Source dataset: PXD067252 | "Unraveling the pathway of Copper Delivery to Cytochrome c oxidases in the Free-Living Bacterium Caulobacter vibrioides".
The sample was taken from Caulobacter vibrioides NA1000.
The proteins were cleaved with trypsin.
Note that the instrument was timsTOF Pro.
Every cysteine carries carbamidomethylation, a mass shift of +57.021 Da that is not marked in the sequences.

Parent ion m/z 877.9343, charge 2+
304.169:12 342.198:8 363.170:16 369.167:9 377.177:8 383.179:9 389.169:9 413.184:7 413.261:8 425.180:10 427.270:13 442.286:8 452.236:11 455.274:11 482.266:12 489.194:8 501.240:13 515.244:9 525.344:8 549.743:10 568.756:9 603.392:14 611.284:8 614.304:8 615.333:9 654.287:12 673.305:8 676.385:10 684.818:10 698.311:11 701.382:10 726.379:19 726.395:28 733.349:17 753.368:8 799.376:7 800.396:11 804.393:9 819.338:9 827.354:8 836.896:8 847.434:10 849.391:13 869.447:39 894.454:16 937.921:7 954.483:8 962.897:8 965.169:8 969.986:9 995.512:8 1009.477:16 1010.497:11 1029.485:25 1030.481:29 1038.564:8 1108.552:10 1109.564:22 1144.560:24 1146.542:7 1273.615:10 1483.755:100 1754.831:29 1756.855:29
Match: DGVPIMLPEEARELEG
Confidence: 60%
Matched peaks: b5 = 482.266, y9++ = 515.244, b7 = 726.379, y9 = 1029.485, y9 iso1 = 1030.481, y11 = 1273.615, y13 = 1483.755
Probably mixed in: EAQNSAAM[Oxidation]LTTFNEVDMSAVM[Oxidation]ALR (3+, m/z 878.07): y6 = 676.385, b8 = 819.338, y8 = 894.454, y9 = 1009.477, y10 = 1108.552